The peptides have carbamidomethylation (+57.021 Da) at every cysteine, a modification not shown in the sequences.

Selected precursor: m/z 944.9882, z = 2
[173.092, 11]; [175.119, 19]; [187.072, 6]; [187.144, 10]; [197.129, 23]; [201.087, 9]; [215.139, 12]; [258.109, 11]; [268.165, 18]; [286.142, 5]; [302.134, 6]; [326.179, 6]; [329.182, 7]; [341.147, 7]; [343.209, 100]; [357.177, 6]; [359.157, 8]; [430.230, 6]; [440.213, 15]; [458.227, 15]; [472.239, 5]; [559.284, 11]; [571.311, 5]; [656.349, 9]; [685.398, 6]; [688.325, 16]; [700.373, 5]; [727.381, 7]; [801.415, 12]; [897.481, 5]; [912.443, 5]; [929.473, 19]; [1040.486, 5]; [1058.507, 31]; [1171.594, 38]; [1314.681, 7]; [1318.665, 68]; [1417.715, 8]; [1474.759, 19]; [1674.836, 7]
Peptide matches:
* ITAEGVFLEQLETDPAR [confident, 99%]
Formula: C83H133N21O29 | Calculated mass: 1887.9578 Da | Matched intensity: 88% | Backbone bonds with an ion: 13 of 16 | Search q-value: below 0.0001 | Order not fixed by the main ion series: I1-T2, A3-E4, P15-A16
Fragment assignments:
343.21: y3+
1318.67: y11+
1171.59: y10+
1058.51: y9+
197.13: b2-H2O+
929.47: y8+
175.12: y1+
1474.76: y13+
268.17: b3-H2O+
688.33: y6+
458.23: y4+
801.42: y7+
215.14: b2+
559.28: y5+
258.11: int(EQ)
173.09: int(TA)
187.14: a2+
201.09: int(AE)
359.16: int(TAEG)
1417.72: y12+
1674.84: y15+
326.18: y3-NH3+
302.13: int(TAE)
357.18: int(AEGV)
187.07: int(EG)
571.31: b6+
1040.49: y9-H2O+
472.24: b5+
912.44: y8-NH3+
700.37: b7-H2O+
286.14: int(EGV)

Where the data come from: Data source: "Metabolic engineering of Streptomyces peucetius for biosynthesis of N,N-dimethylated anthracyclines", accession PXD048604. Sampled organism(s): Streptomyces peucetius subsp. caesius. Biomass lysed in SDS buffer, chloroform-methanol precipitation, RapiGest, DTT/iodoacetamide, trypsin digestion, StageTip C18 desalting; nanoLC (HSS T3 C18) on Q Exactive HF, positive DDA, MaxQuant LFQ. The digest was prepared with trypsin. Spectra were recorded on Q Exactive HF using HCD fragmentation.